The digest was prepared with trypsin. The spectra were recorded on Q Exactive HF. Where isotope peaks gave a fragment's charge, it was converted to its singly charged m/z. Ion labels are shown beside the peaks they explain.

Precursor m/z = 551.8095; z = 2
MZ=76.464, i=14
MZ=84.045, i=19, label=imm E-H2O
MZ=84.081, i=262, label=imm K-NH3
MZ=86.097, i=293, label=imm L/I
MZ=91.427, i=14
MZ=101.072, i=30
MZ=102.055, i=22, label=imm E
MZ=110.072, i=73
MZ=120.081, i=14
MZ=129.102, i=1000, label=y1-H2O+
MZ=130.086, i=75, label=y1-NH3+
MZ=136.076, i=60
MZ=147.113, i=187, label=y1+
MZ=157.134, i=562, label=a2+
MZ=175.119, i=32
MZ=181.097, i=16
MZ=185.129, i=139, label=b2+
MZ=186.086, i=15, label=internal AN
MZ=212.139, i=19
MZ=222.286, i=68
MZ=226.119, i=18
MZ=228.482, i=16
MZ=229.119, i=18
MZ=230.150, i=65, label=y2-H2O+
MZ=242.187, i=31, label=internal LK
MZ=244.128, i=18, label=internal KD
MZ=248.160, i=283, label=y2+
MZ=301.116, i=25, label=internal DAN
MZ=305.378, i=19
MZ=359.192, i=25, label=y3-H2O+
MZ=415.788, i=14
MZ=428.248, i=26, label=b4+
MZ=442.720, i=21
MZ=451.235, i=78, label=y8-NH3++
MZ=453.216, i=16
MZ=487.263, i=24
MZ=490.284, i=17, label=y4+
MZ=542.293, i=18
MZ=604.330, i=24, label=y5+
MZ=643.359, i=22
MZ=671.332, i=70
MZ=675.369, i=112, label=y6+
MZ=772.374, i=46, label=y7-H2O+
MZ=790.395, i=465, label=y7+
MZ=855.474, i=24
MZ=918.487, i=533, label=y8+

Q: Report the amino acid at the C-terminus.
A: It is lysine (K).

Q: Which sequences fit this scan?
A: ALKDANLETK (very strong, 99%)

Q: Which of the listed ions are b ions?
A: b2 and b4.

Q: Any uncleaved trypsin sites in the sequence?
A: 1, C-terminal to K3.